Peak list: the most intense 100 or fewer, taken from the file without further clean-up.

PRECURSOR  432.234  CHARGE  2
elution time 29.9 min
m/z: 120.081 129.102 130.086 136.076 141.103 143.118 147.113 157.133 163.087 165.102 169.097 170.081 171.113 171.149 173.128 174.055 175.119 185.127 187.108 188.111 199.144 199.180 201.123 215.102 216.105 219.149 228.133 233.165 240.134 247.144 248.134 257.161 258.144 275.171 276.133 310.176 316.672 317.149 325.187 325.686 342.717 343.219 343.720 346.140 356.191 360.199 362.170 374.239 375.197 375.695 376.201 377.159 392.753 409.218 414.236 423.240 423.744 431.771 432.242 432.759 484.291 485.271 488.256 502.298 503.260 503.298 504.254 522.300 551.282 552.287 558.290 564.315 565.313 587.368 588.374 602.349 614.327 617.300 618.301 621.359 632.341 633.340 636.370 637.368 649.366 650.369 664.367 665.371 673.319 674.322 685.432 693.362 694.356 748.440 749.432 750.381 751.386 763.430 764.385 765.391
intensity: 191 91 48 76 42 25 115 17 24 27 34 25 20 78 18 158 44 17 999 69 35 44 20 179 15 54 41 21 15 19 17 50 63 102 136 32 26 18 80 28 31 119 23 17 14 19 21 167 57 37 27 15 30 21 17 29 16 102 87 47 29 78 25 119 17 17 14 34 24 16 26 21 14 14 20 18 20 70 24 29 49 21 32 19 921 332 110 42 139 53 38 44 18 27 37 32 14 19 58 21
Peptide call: DVFQVQK
Confidence: 99%
PTMs: none
Formula: C39H62N10O12
Share of listed intensity explained: 62%
Cleavages seen: 6 of 6
Measured neutral mass: 862.453 Da
Peaks accounted for: 147.11 = y1, 275.17 = y2, 374.24 = y3, 502.30 = y4, 649.37 = y5, 325.19 = y5^2, 748.44 = y6, 215.10 = b2, 362.17 = b3, 129.10 = y1-H2O, 130.09 = y1-NH3, 257.16 = y2-H2O, 258.14 = y2-NH3, 484.29 = y4-H2O, 485.27 = y4-NH3, 632.34 = y5-NH3, 316.67 = y5-NH3^2, 187.11 = a2, 219.15 = VF-CO internal, 228.13 = QV internal, 247.14 = VF internal, 276.13 = FQ internal, 356.19 = QVQ internal, 503.26 = FQVQ internal, 120.08 = Imm-F, 188.11 = a2 iso1, 216.11 = b2 iso1, 325.69 = y5^2 iso1, 503.30 = y4 iso1, 633.34 = y5-NH3 iso1, 650.37 = y5 iso1

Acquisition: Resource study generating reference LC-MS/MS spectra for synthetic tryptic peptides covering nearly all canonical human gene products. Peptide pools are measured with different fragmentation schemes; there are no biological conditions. The sample: run type: standard. Acquired with HCD fragmentation. Source: synthetic peptides.